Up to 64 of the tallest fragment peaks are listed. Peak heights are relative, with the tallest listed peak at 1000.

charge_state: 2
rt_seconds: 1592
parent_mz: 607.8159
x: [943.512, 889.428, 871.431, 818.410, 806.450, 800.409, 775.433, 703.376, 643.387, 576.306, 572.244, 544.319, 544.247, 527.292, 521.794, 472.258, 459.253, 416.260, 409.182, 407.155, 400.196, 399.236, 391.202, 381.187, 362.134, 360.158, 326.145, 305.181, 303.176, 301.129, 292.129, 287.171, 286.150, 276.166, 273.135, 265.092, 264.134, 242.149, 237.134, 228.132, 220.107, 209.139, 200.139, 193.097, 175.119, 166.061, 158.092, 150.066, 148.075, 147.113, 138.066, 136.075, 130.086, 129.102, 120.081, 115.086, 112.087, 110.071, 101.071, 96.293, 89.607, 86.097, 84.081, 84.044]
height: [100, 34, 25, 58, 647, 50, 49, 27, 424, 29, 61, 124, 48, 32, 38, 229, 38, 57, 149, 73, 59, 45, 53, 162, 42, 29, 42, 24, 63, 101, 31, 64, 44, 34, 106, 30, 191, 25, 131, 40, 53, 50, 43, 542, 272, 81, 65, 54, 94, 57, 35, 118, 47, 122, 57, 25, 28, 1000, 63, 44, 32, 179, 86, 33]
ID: GDVHYVQIGAR
P(correct): 0.99
PTMs: none | Formula: C53H83N17O16 | Precursor error: -2.6 ppm | Matched intensity: 67% | Protein match: Protein YrdA (yrdA, P0A9W9) | Protein positions: 47-57 | Order taken from the database: G1-D2, G9-A10
Ion assignments: 110.071 H immonium, 806.450 y7, 643.387 y6, 175.119 y1, 472.258 y8++, 86.097 L/I immonium, 381.187 a4, 409.182 b4, 237.134 internal VH, 544.319 y5, 136.075 Y immonium, 273.135 internal HY-CO, 301.129 internal HY, 943.512 y8, 158.092 y1-NH3, 101.071 Q immonium, 303.176 y3, 572.244 b5, 400.196 internal VHY, 416.260 y4, 209.139 internal VH-CO, 544.247 a5, 399.236 y4-NH3, 286.150 y3-NH3, 200.139 internal VQ-CO, 228.132 internal VQ, 521.794 y9++, 84.044 Q-NH3 immonium, 527.292 y5-NH3, 112.087 R-NH3 immonium, 242.149 internal QI

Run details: Sample origin: Escherichia coli. enzyme=trypsin. Fragmentation was carried out by HCD, with Q Exactive as the instrument.